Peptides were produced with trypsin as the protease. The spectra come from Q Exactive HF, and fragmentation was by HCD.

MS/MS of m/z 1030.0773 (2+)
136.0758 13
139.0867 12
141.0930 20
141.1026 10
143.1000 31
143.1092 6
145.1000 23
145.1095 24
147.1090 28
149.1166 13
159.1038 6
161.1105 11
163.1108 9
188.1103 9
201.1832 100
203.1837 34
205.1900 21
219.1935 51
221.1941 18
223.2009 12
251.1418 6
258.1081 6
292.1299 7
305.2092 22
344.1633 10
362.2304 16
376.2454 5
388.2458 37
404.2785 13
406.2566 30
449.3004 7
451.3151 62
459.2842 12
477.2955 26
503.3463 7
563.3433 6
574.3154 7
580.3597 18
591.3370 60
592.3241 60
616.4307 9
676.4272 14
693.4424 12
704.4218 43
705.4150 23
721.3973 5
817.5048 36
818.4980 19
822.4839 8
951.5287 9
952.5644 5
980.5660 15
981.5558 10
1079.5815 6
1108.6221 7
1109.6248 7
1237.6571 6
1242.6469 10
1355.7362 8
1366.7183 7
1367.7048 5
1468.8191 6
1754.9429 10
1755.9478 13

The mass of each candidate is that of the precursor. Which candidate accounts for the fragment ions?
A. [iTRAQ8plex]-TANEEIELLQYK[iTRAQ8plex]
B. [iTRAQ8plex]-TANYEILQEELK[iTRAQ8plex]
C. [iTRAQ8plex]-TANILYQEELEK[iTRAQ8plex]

Option C. Matches (b and y ions) = 5 for A, 10 for B and 18 for C.

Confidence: firm
What each peak is: y1 451.3151 | y2 580.3597 | y3 693.4424 | y4 822.4839 | y5 951.5287 | y6 1079.5815 | y7 1242.6469 | y8 1355.7362 | y9 1468.8191 | b1 406.2566 | b2 477.2955 | b3 591.3370 | b4 704.4218 | b5 817.5048 | b6 980.5660 | b7 1108.6221 | b8 1237.6571 | b9 1366.7183 | b2-H2O 459.2842 | b3-NH3 574.3154 | a2 449.3004 | a3 563.3433 | a4 676.4272 | imm(Y) 136.0758 | tag ion 305.2092 | b7 iso1 1109.6248